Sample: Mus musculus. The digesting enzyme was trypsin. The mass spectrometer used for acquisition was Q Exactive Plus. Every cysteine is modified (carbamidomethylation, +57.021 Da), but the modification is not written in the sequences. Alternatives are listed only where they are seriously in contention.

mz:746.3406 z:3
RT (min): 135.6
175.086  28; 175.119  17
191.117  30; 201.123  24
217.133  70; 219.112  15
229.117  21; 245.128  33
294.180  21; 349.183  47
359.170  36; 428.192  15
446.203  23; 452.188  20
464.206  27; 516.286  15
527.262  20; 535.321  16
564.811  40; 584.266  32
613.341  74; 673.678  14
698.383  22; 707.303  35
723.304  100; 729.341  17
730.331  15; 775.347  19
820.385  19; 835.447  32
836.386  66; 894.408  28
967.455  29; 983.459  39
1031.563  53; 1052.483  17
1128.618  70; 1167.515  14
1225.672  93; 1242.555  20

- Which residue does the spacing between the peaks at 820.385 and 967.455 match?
  The match is phenylalanine (F): gap 147.070, residue mass 147.068.

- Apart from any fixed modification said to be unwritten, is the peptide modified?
  Yes, specifically dioxidation on W11.

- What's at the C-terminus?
  R = arginine.

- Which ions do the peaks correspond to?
  y1 175.119 | y3 349.183 | y4 464.206 | y6 707.303 | y7 820.385 | y8 967.455 | y10 1242.555 | b4 452.188 | b8 894.408 | b10 1052.483 | y2-NH3 245.128 | y4-H2O 446.203 | y9-H2O 1167.515 | y9-H2O(2+) 584.266 | y14-NH3(2+) 836.386 | b7-H2O 729.341

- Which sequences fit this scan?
  QGHEPPTFTGW[+31.9898]FLGWDSSR (prob. 0.90)

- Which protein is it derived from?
  Scinderin (Scin, Q60604), residues 696 to 714.

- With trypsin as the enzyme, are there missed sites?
  No missed cleavages.